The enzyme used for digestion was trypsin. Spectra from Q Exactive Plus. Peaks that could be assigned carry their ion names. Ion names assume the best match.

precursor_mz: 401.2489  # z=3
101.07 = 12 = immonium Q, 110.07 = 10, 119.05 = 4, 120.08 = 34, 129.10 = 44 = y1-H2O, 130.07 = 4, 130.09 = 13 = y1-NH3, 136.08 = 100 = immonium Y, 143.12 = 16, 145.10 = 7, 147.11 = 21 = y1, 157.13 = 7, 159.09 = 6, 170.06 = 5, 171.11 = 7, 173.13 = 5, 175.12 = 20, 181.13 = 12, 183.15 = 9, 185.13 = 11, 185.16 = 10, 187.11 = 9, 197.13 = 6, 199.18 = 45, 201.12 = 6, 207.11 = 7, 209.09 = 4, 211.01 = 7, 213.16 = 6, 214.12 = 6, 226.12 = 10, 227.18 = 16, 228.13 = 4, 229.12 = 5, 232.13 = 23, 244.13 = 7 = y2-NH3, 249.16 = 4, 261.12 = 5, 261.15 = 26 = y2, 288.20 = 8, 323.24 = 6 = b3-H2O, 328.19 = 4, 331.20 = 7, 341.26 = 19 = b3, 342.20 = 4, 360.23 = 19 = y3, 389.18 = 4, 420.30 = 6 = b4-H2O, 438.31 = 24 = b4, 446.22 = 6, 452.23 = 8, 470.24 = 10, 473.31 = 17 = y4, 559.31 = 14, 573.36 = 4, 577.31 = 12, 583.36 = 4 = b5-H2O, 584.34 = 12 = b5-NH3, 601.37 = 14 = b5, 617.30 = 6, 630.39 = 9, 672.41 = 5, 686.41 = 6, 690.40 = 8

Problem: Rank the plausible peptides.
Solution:
1. KLVPYQIVNK (confidence 0.99)

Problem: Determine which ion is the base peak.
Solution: At m/z 136.08 the ion is immonium Y, which denotes the immonium ion of tyrosine.

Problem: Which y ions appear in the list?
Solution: y1, y2, y3 and y4.

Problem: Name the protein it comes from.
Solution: Heat shock 70 kDa protein BIP1 (BIP1, Q9LKR3), residues 119 to 128; it is shared, with other genes numbering 4.

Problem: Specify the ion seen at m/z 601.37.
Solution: The signal at m/z 601.37 corresponds to b5, namely the first 5 residues (KLVPY), charge 1+.